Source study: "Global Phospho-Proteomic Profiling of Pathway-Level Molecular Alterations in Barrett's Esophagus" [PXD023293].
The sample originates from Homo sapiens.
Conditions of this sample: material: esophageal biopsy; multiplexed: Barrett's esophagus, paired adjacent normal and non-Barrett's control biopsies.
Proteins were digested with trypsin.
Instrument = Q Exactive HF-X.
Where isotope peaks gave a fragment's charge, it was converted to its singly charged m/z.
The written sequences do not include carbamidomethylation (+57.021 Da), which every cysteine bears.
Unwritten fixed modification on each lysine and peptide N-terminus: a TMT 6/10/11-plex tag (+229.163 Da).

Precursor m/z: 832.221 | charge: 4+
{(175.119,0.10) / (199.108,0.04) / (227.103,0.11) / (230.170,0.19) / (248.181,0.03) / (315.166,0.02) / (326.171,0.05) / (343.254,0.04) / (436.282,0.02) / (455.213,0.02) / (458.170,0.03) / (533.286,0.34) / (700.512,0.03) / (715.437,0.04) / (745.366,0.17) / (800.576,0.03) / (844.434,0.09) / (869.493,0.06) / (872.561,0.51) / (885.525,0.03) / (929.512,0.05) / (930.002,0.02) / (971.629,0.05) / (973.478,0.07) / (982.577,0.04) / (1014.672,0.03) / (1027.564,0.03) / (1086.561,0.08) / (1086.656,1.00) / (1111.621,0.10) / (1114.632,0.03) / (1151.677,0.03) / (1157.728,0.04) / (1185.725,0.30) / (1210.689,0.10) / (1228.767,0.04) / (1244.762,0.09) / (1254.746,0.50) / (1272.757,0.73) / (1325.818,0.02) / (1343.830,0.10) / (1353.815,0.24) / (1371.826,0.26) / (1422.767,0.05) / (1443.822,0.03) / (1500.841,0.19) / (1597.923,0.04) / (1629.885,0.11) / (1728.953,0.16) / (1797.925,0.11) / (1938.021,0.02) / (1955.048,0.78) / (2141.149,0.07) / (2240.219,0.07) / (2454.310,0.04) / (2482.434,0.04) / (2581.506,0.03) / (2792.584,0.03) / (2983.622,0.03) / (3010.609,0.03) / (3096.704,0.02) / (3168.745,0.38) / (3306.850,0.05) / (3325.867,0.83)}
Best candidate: IKGDVDVSVPEVEGKLEVPDMNIR, probability 99%
Mods: only the fixed ones; Elemental formula: C138[13C]12H252N33[15N]3O45S; Theoretical neutral mass: 3324.8572 Da; Intensity explained: 86%; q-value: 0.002; From protein: Neuroblast differentiation-associated protein AHNAK (AHNAK, Q09666); Organism: Homo sapiens; Order taken from the database: G3-D4, P10-E11, P19-D20, M21-I23
Fragment assignments:
{(175.119,0.10) "y1+" / (199.108,0.04) "internal PE-CO" / (227.103,0.11) "internal PE" / (230.170,0.19) "tag ion" / (248.181,0.03) "?" / (315.166,0.02) "?" / (326.171,0.05) "internal VPE" / (343.254,0.04) "b1+" / (436.282,0.02) "?" / (455.213,0.02) "internal PEVE" / (458.170,0.03) "internal PDMN" / (533.286,0.34) "y4+" / (700.512,0.03) "b2+" / (715.437,0.04) "?" / (745.366,0.17) "y6+" / (800.576,0.03) "?" / (844.434,0.09) "y7+" / (869.493,0.06) "internal PEVEGK" / (872.561,0.51) "b4+" / (885.525,0.03) "?" / (929.512,0.05) "?" / (930.002,0.02) "?" / (971.629,0.05) "b5+" / (973.478,0.07) "y8+" / (982.577,0.04) "?" / (1014.672,0.03) "?" / (1027.564,0.03) "y16++" / (1086.561,0.08) "y9+" / (1086.656,1.00) "b6+" / (1111.621,0.10) "?" / (1114.632,0.03) "?" / (1151.677,0.03) "?" / (1157.728,0.04) "a7+" / (1185.725,0.30) "b7+" / (1210.689,0.10) "?" / (1228.767,0.04) "?" / (1244.762,0.09) "a8+" / (1254.746,0.50) "b8-H2O+" / (1272.757,0.73) "b8+" / (1325.818,0.02) "?" / (1343.830,0.10) "a9+" / (1353.815,0.24) "b9-H2O+" / (1371.826,0.26) "b9+" / (1422.767,0.05) "?" / (1443.822,0.03) "y10+" / (1500.841,0.19) "y11+" / (1597.923,0.04) "b11+" / (1629.885,0.11) "y12+" / (1728.953,0.16) "y13+" / (1797.925,0.11) "?" / (1938.021,0.02) "y15-NH3+" / (1955.048,0.78) "y15+" / (2141.149,0.07) "y17+" / (2240.219,0.07) "y18+" / (2454.310,0.04) "y20+" / (2482.434,0.04) "b17+" / (2581.506,0.03) "b18+" / (2792.584,0.03) "?" / (2983.622,0.03) "y23+" / (3010.609,0.03) "?" / (3096.704,0.02) "?" / (3168.745,0.38) "?" / (3306.850,0.05) "?" / (3325.867,0.83) "parent+"}